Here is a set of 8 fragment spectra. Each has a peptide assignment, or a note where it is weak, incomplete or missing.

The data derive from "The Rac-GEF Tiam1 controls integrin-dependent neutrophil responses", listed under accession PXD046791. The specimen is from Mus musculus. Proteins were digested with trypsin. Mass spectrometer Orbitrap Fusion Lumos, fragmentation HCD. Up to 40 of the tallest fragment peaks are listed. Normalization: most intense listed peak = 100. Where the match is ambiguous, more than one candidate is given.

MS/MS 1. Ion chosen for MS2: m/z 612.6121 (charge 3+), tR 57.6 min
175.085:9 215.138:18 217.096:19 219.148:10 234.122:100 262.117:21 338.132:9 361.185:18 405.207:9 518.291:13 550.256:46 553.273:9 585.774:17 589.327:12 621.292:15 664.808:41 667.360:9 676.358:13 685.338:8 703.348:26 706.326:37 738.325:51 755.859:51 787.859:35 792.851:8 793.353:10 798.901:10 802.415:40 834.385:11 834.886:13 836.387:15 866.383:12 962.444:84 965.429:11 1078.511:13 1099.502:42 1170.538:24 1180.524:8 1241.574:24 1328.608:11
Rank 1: NFVM(+15.99)SAAHC(+57.02)VN(-17.03)GLNFR
Confidence in the match: doubtful
Could also be: NFVM(+15.99)SAAHC(+57.02)VNGLN(-17.03)FR [doubtful]
What each peak is (best match): 234.122 [a2]; 262.117 [b2]; 361.185 [b3]; 550.256 [y9²⁺]; 585.774 [y10²⁺]; 621.292 [y11²⁺]; 664.808 [y12²⁺]; 703.348 [y6]; 706.326 [y13-CH4SO²⁺]; 738.325 [y13²⁺]; 755.859 [y14-CH4SO²⁺]; 787.859 [y14²⁺]; 802.415 [y7]; 962.444 [y8]; 1099.502 [y9]; 1170.538 [y10]; 1241.574 [y11]; 1328.608 [y12]

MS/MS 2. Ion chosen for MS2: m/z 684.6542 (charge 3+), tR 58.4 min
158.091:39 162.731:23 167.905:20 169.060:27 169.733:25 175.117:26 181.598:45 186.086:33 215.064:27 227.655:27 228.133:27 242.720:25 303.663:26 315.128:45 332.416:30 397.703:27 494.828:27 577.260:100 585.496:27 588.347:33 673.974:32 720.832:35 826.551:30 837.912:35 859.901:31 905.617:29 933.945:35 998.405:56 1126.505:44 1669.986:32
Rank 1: NAENAIEALKEYEPEM(+15.99)GK
Confidence in the match: tentative
What each peak is: 158.091 [a2]; 169.060 [b2-NH3]; 186.086 [b2]; 315.128 [b3]; 577.260 [y5]; 933.945 [y16²⁺]; 998.405 [y8]; 1126.505 [y9]

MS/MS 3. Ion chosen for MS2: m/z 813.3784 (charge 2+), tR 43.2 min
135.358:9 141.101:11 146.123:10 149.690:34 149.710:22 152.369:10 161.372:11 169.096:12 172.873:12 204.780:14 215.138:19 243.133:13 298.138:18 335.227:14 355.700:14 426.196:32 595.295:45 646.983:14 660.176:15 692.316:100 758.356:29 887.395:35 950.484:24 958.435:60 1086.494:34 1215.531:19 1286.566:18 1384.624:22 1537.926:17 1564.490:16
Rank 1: ELPAEQAEYC(+47.98)IRR
Confidence in the match: fairly confident
What each peak is: 141.101 [PA-CO internal]; 169.096 [PA internal]; 215.138 [a2]; 243.133 [b2]; 298.138 [PAE internal]; 426.196 [PAEQ internal]; 595.295 [y4]; 692.316 [y11²⁺]; 758.356 [y5]; 887.395 [y6]; 958.435 [y7]; 1086.494 [y8]; 1215.531 [y9]; 1286.566 [y10]

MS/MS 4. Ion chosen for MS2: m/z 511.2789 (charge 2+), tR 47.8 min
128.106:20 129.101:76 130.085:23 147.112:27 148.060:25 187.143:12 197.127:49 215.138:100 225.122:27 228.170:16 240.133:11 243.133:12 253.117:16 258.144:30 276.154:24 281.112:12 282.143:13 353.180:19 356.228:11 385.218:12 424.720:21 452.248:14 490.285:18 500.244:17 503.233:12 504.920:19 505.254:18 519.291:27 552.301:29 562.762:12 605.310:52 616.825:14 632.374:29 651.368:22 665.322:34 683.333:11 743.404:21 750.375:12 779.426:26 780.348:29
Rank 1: EIGAVKYLE
Confidence in the match: confident
What each peak is: 148.060 [y1]; 215.138 [a2]; 225.122 [b2-H2O]; 243.133 [b2]; 282.143 [b3-H2O]; 353.180 [b4-H2O]; 356.228 [GAVK internal]; 452.248 [b5-H2O]; 552.301 [y4]; 651.368 [y5]; 743.404 [b7-H2O]; 779.426 [y7]

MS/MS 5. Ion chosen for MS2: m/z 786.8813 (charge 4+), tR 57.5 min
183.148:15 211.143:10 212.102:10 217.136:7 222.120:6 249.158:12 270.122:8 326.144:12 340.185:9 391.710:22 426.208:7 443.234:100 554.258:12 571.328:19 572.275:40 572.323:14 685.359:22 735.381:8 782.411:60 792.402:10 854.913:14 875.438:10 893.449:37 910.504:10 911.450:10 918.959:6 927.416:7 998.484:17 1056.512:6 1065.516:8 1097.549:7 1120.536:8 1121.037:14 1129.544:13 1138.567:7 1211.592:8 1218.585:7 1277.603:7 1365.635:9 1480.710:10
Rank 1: unassigned

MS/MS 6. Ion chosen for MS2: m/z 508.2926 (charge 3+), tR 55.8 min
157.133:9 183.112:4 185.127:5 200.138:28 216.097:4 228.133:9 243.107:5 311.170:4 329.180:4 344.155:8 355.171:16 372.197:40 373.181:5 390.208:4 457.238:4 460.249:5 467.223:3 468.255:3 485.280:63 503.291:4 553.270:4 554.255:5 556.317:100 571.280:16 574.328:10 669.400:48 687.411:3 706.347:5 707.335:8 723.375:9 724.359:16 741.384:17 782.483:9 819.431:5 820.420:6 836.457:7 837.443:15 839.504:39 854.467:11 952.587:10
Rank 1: none found

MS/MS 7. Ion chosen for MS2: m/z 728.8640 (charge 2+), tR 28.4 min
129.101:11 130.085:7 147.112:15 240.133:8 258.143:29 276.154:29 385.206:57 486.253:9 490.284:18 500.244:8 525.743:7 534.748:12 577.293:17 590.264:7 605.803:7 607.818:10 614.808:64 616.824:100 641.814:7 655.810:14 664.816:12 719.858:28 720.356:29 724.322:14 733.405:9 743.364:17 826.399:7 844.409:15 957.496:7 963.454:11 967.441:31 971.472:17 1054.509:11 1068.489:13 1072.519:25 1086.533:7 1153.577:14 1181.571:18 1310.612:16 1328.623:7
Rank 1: KEVQQETQE(-18.01)VEK
Confidence in the match: leaning
Could also be: KEVQQET(-18.01)QEVEK [doubtful]
What each peak is (best match): 129.101 [y1-H2O]; 130.085 [y1-NH3]; 147.112 [y1]; 240.133 [b2-H2O]; 258.143 [b2]; 276.154 [y2]; 486.253 [y4]; 655.810 [b11²⁺]; 664.816 [y11²⁺]; 719.858 [p-H2O²⁺]; 720.356 [p-NH3²⁺]; 971.472 [b8]; 1153.577 [a10]; 1181.571 [b10]; 1310.612 [b11]; 1328.623 [y11]

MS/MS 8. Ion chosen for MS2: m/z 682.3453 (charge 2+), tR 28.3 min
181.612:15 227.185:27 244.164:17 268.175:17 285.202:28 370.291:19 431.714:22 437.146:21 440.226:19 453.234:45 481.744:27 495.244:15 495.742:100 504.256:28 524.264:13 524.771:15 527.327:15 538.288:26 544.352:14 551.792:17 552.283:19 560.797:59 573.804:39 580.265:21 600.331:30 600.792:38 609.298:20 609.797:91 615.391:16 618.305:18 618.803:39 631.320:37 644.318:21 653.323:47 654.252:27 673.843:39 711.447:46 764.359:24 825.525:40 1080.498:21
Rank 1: KRIEAIPQIDK, carrying an iron(III) ion in place of three protons (+52.911 Da) at an undetermined site
Confidence in the match: fairly confident
What each peak is: 268.175 [b2-NH3]; 285.202 [b2]; 370.291 [a3]; 495.244 [b8²⁺]; 551.792 [b9²⁺]; 600.331 [y5]; 600.792 [b10-NH3²⁺]; 609.298 [b10²⁺]; 609.797 [y10-NH3²⁺]; 618.305 [y10²⁺]; 673.843 [p-NH3²⁺]; 764.359 [b6]